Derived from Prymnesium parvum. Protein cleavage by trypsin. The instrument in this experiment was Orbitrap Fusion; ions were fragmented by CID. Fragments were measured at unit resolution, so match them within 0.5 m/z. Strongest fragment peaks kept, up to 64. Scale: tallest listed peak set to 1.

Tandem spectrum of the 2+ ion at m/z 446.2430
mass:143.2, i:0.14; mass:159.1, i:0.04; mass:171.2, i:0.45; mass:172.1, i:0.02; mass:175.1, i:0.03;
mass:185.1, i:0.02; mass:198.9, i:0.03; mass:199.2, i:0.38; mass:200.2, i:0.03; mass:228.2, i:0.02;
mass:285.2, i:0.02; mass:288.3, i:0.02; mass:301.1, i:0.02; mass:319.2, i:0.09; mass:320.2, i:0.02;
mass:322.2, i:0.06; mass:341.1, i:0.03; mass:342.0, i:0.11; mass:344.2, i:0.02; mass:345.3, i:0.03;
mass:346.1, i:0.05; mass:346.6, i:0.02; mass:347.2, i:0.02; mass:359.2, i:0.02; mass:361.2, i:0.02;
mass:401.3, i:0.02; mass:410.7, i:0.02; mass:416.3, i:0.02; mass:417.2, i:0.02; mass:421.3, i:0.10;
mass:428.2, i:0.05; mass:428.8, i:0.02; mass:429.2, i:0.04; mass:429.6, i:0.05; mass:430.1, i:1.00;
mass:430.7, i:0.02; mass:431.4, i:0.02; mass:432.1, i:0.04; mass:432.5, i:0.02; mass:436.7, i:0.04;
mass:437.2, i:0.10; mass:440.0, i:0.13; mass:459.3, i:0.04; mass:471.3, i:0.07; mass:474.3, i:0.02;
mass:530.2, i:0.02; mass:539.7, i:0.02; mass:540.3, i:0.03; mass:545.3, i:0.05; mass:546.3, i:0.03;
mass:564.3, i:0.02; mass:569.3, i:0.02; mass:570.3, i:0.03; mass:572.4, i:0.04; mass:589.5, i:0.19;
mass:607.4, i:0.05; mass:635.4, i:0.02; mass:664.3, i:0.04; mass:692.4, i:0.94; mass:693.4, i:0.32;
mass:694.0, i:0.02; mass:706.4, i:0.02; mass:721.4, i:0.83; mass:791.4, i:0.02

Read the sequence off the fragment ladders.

Given a precursor m/z of 446.2430 and a charge of 2+, the neutral mass equals 890.471 Da.

y series | from C-terminus | start H2O + H+ (19.018):
y1 175.1: +156.1 = R
y2 322.2: +147.1 = F
y3 421.3: +99.1 = V
y4 607.4: +186.1 = W
y5 664.3: +56.9 = G
y6 721.4: +57.1 = G
End of the y ladder to MH+: 170.1 = maybe A + V, or G + L/I; order not shown

b series from the N-terminal end, starting value H+ (1.007):
b2 171.2: +170.2 = maybe A + V, or G + L/I; order not shown
b3 228.2: +57.0 = G
b4 285.2: +57.0 = G
b5 471.3: +186.1 = W
b6 570.3: +99.0 = V
Subtract the last b ion from the whole peptide (MH+, less water): 303.2 = maybe F + R, or M(+15.99) + R; order not shown

The steps fix (170.2 Da)GGWVFR, where a mass stands for residues that they leave open.

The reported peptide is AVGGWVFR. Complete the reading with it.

170.2: AV, 170.106 by calculation
Whole peptide: calculated 890.476 Da, measured 890.471.

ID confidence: 0.99
Peak annotations:
y1	175.1
y2	322.2
y3	421.3
y4	607.4
y5	664.3
y6	721.4
b2	171.2
b3	228.2
b4	285.2
b5	471.3
b6	570.3
a2	143.2
p-H2O++	437.2
imm. W	159.1